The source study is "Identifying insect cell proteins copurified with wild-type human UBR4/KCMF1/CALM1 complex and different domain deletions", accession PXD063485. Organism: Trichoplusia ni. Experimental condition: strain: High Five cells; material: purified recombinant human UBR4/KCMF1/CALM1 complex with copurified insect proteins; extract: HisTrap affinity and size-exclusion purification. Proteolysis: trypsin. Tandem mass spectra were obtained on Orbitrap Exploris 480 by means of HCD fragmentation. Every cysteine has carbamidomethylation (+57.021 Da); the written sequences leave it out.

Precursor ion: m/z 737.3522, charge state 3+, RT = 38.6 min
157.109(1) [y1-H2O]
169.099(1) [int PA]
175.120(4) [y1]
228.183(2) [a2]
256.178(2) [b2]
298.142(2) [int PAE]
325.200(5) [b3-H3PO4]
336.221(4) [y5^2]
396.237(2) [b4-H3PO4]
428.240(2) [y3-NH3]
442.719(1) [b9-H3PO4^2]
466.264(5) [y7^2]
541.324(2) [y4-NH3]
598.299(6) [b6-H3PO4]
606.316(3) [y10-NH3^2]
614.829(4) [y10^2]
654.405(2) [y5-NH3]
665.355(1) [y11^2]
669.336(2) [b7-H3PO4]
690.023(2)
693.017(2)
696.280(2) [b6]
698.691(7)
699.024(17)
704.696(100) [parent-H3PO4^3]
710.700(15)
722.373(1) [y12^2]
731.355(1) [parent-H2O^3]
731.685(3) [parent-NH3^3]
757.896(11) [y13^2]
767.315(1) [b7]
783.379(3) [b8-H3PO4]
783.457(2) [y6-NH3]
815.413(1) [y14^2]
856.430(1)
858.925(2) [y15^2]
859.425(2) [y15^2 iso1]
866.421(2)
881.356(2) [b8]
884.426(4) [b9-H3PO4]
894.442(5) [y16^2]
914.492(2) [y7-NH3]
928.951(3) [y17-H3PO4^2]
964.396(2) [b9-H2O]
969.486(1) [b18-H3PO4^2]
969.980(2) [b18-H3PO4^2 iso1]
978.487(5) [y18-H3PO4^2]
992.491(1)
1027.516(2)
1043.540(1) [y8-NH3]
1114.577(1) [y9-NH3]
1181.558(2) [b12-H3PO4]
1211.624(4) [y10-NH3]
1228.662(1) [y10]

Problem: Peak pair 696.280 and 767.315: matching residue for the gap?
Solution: A difference of 71.035 is observed; it matches alanine (A), residue mass 71.037.

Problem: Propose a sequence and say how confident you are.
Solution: {"RVS[+79.9663]ASDANTPAEMELLNRR": 0.99}